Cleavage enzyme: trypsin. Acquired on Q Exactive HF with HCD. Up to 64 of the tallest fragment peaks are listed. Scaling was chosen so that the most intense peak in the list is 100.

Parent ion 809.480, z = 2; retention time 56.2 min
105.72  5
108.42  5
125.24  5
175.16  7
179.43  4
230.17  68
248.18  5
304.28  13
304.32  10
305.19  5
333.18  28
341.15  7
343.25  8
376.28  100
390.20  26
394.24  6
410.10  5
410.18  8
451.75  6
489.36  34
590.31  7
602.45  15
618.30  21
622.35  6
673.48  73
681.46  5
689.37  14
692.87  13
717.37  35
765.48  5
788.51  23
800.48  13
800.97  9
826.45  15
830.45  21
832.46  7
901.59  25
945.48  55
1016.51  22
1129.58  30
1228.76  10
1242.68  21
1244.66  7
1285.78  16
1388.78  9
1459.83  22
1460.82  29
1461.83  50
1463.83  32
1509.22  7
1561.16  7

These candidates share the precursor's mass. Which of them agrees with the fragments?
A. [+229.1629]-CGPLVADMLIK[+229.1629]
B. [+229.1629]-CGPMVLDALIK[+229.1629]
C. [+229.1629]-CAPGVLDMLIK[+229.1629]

B, [+229.1629]-CGPMVLDALIK[+229.1629]. Count of matched b and y ions: 10 for A, 17 for B and 8 for C.

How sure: 99%
Ion assignments: 230.17 [tag ion] | 305.19 [a1] | 333.18 [b1] | 376.28 [y1] | 390.20 [b2] | 489.36 [y2] | 602.45 [y3] | 618.30 [b4] | 673.48 [y4] | 689.37 [a5] | 717.37 [b5] | 788.51 [y5] | 800.48 [precursor-H2O++] | 800.97 [precursor-NH3++] | 830.45 [b6] | 901.59 [y6] | 945.48 [b7] | 1016.51 [b8] | 1129.58 [b9] | 1228.76 [y9] | 1242.68 [b10] | 1285.78 [y10]